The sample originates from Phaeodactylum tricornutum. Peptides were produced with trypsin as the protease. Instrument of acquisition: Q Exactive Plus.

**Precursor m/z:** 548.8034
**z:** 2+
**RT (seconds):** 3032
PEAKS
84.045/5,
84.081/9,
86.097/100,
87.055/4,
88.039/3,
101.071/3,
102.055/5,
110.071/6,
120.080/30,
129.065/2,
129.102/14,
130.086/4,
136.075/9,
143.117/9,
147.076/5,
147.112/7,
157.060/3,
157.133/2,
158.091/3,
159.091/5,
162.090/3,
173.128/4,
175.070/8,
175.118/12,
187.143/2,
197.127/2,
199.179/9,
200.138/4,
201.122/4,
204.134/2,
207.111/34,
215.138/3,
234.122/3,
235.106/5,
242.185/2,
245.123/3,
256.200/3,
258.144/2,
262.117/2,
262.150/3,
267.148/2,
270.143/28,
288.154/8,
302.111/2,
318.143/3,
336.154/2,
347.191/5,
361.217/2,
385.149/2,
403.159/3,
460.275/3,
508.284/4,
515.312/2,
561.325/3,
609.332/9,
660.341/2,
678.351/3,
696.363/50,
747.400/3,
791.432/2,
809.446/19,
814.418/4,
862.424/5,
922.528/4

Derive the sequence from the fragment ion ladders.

Precursor m/z 548.8034, charge 2+, neutral mass 1095.592 Da.

y-ion ladder, read starting at the C-terminus, from H2O plus a proton (19.018):
y1 175.118: +156.100 = R
y2 262.150: +87.032 = S
y3 361.217: +99.067 = V
y4 508.284: +147.067 = F
y5 609.332: +101.048 = T
y6 696.363: +87.031 = S
y7 809.446: +113.083 = L/I
y8 922.528: +113.082 = L/I
Mass difference, last y ion to MH+: 174.07 = a gap consistent with S + S

b series, N-terminal residue first, counted from a proton (1.007):
b2 175.070: +174.063 = a gap consistent with S + S
b3 288.154: +113.084 = L/I

Combined: (174.063 Da)LLSTFVSR. These steps give only the mass of each gap. Read L as L or I.

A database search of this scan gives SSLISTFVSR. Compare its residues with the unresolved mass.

174.063: SS, 174.064 by calculation
Calculated mass 1095.592 Da; observed 1095.592 Da.

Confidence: secure
Ion assignments: y1+ at 175.118; y2+ at 262.150; y3+ at 361.217; y4+ at 508.284; y5+ at 609.332; y6+ at 696.363; y7+ at 809.446; y8+ at 922.528; b2+ at 175.070; b3+ at 288.154; y1-NH3+ at 158.091; y2-NH3+ at 245.123; y6-H2O+ at 678.351; y7-H2O+ at 791.432; b2-H2O+ at 157.060; b3-H2O+ at 270.143; a2+ at 147.076; int. SL-CO at 173.128; int. SL at 201.122; int. STF-H2O at 318.143; int. STF at 336.154; Imm-L/I at 86.097; Imm-F at 120.080